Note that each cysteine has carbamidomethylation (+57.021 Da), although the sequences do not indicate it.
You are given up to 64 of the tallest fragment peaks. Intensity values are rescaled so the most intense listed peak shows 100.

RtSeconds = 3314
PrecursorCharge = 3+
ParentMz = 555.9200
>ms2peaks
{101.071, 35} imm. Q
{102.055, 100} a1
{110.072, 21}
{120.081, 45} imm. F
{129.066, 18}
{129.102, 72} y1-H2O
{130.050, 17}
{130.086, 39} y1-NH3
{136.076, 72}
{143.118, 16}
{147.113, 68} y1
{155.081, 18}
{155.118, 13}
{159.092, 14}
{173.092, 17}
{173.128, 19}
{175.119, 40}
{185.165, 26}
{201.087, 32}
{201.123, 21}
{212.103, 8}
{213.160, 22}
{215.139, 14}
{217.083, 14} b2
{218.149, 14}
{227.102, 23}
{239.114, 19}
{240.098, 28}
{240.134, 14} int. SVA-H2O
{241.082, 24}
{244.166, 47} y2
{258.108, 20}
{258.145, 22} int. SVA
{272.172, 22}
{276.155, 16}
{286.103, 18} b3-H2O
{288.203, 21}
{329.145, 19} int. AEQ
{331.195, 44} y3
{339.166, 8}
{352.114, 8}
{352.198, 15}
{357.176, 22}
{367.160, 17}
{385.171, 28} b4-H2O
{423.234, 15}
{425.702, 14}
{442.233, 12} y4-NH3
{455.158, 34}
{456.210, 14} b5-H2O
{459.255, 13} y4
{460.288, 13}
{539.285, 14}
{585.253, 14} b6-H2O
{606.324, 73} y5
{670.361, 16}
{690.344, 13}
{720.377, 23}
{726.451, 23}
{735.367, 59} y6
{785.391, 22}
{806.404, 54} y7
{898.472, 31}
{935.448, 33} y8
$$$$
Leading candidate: ESSVAEQEAEFQSPK
Match confidence: 0.90
Lower-ranked matches: n/a
Modified residues: none
Chemical formula: C70H108N18O29
Explained intensity: 49%
Backbone bonds with an ion: 9 of 14

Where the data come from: The material is from Homo sapiens. The spectra were recorded with HCD fragmentation.